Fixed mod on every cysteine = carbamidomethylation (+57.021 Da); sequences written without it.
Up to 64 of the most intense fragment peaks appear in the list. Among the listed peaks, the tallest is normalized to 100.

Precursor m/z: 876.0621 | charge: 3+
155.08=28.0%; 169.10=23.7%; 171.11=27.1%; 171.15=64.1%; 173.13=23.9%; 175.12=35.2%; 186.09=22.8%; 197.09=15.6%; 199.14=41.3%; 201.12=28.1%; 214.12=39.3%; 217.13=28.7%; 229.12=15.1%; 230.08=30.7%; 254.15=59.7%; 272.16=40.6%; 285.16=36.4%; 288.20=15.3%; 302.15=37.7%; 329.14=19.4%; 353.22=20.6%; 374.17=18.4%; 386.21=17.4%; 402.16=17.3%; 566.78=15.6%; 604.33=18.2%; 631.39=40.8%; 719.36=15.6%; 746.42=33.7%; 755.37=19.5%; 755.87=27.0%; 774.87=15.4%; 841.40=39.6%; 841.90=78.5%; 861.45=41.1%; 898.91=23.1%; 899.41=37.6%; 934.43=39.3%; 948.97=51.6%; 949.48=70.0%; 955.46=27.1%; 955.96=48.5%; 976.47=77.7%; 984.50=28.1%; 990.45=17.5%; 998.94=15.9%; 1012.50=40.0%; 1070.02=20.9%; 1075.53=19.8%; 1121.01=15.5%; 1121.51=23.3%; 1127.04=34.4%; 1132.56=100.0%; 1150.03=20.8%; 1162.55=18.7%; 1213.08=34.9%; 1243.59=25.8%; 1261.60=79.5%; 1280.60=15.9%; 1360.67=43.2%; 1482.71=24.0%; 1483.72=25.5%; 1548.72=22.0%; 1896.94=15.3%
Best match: VNDGPFEGFDGMVEGVDDDSQKLR (secure, 99%)
Chemical formula: C111H168N30O42S; Monoisotopic mass: 2625.1653 Da; Cleavages seen: 16 of 23; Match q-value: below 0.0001; Residues the ladder does not order: V1-N2, P5-F6, G8-D10, G11-M12, S20-K22
Marked peaks:
155.08=28.0% "unknown"; 169.10=23.7% "unknown"; 171.11=27.1% "unknown"; 171.15=64.1% "unknown"; 173.13=23.9% "unknown"; 175.12=35.2% "y1"; 186.09=22.8% "unknown"; 197.09=15.6% "b2-NH3"; 199.14=41.3% "unknown"; 201.12=28.1% "unknown"; 214.12=39.3% "b2"; 217.13=28.7% "unknown"; 229.12=15.1% "unknown"; 230.08=30.7% "unknown"; 254.15=59.7% "unknown"; 272.16=40.6% "unknown"; 285.16=36.4% "unknown"; 288.20=15.3% "y2"; 302.15=37.7% "int. GPF"; 329.14=19.4% "b3"; 353.22=20.6% "unknown"; 374.17=18.4% "int. PFE"; 386.21=17.4% "unknown"; 402.16=17.3% "unknown"; 566.78=15.6% "y10++"; 604.33=18.2% "unknown"; 631.39=40.8% "y5"; 719.36=15.6% "unknown"; 746.42=33.7% "y6"; 755.37=19.5% "unknown"; 755.87=27.0% "unknown"; 774.87=15.4% "y14++"; 841.40=39.6% "unknown"; 841.90=78.5% "unknown"; 861.45=41.1% "y7"; 898.91=23.1% "unknown"; 899.41=37.6% "unknown"; 934.43=39.3% "y17++"; 948.97=51.6% "unknown"; 949.48=70.0% "unknown"; 955.46=27.1% "unknown"; 955.96=48.5% "unknown"; 976.47=77.7% "y8"; 984.50=28.1% "unknown"; 990.45=17.5% "unknown"; 998.94=15.9% "y18++"; 1012.50=40.0% "unknown"; 1070.02=20.9% "unknown"; 1075.53=19.8% "y9"; 1121.01=15.5% "y20++"; 1121.51=23.3% "y20++ M+1"; 1127.04=34.4% "unknown"; 1132.56=100.0% "y10"; 1150.03=20.8% "unknown"; 1162.55=18.7% "unknown"; 1213.08=34.9% "unknown"; 1243.59=25.8% "y11-H2O"; 1261.60=79.5% "y11"; 1280.60=15.9% "unknown"; 1360.67=43.2% "y12"; 1482.71=24.0% "unknown"; 1483.72=25.5% "unknown"; 1548.72=22.0% "y14"; 1896.94=15.3% "unknown"

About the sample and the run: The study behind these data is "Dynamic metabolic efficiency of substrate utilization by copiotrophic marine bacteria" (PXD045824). Species in the dataset: Alteromonas macleodii and Ruegeria pomeroyi DSS-3. Sample details: strain: DSS-3; material: cells; medium: acetate. Protein digestion was performed with trypsin. Which instrument? Orbitrap Fusion.